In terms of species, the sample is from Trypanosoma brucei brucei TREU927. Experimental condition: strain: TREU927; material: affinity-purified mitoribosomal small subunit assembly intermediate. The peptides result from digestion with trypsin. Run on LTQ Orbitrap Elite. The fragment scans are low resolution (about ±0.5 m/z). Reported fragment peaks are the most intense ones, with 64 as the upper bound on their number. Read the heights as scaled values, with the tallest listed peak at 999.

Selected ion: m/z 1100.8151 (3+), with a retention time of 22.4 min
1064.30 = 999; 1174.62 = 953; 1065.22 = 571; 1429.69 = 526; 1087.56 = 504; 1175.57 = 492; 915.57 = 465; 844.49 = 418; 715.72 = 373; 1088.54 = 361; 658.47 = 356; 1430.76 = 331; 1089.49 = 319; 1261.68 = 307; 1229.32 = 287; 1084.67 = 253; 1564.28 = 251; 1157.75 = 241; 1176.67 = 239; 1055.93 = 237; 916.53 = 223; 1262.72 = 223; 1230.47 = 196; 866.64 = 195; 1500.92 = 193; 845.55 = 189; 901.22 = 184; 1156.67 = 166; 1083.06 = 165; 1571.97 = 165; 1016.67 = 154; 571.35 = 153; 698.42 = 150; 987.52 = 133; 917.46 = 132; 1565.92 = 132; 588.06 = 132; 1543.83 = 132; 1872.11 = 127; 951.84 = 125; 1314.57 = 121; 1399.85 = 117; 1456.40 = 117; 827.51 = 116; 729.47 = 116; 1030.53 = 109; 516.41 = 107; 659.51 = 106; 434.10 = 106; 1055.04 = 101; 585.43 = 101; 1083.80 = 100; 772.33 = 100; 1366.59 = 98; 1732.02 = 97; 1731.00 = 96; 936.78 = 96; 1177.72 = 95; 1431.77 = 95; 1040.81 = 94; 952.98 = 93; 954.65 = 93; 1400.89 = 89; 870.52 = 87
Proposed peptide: RSENANGDATASPGATAGENPASSGDWASHMQR
Assignment confidence: near certain, 99%
Runners-up: none found
PTMs: none
Chemical formula: C131H202N46O53S
Calculated monoisotopic mass: 3299.4246 Da
Mass error: -0.3 ppm
Intensity explained: 60%
Backbone bonds with an ion: 12 of 32
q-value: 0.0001
Protein match: Uncharacterized protein (30M24.380, Q586P5)
Location: 46-78
Protein's organism: Trypanosoma brucei
Observed mass: 3299.423 Da
Residues whose order the peaks leave open: R1-D8, A9-T10, A11-A15, G18-E19, P21-A22, S23-G25, W27-A28, H30-R33
Labelled peaks: 571.35 (y(4)) | 588.06 (b(12)++ or y(10)++) | 658.47 (y(5)) | 659.51 (y(5) M+1) | 715.72 (y(13)++) | 729.47 (y(6) or b(7)) | 827.51 (b(8)-NH3) | 844.49 (b(8)) | 845.55 (b(8) M+1) | 870.52 (b(19)-H2O++) | 901.22 (y(17)++) | 915.57 (y(7)) | 916.53 (y(7) M+1) | 936.78 (b(20)++) | 951.84 (y(18)++) | 1016.67 (b(10)) | 1030.53 (y(8)) | 1055.04 (b(23)-H2O++ or y(21)-H2O++) | 1064.30 (y(21)++ or b(23)++) | 1087.56 (y(9) or b(11)) | 1156.67 (b(12)-H2O or y(10)-H2O) | 1174.62 (y(10) or b(12)) | 1229.32 (y(25)++) | 1261.68 (y(11)) | 1262.72 (y(11) M+1) | 1399.85 (b(15)) | 1400.89 (b(15) M+1) | 1429.69 (y(13)) | 1430.76 (y(13) M+1) | 1500.92 (b(16)) | 1543.83 (y(14)) | 1571.97 (b(17))